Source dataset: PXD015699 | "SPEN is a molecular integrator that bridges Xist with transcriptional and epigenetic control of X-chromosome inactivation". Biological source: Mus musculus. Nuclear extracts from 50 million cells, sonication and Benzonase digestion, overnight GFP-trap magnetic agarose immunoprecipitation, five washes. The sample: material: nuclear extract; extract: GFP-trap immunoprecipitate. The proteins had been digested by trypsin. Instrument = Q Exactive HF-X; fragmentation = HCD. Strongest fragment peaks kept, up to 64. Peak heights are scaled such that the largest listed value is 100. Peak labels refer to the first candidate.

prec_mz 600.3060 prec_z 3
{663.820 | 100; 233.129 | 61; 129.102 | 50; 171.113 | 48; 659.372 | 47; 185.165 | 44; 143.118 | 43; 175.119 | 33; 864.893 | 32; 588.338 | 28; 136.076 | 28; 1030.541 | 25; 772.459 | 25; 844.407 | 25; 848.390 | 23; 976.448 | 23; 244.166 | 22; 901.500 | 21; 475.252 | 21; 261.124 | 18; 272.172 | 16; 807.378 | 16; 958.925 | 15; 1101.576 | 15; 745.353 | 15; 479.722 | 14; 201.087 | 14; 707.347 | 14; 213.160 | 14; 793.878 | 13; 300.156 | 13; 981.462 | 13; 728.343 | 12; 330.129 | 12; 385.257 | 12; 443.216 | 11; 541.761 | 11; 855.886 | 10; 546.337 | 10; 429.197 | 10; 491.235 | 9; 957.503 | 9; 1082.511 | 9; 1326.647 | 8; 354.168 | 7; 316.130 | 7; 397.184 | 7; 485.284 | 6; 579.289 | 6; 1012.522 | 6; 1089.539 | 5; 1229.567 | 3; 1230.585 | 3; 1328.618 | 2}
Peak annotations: 663.820 y10(2+) | 185.165 a2 | 175.119 y1 | 136.076 imm Y | 844.407 y6 | 745.353 y11(2+) | 707.347 y5 | 213.160 b2 | 793.878 y12(2+) | 981.462 y7 | 541.761 y8(2+) | 491.235 y7(2+) | 1082.511 y8 | 579.289 y4
Proposed peptide: VLPYPFTHHQQFER (prob. 99%)
Elemental formula: C85H119N23O21; Precursor mass error: +0.6 ppm; Intensity explained: 31%; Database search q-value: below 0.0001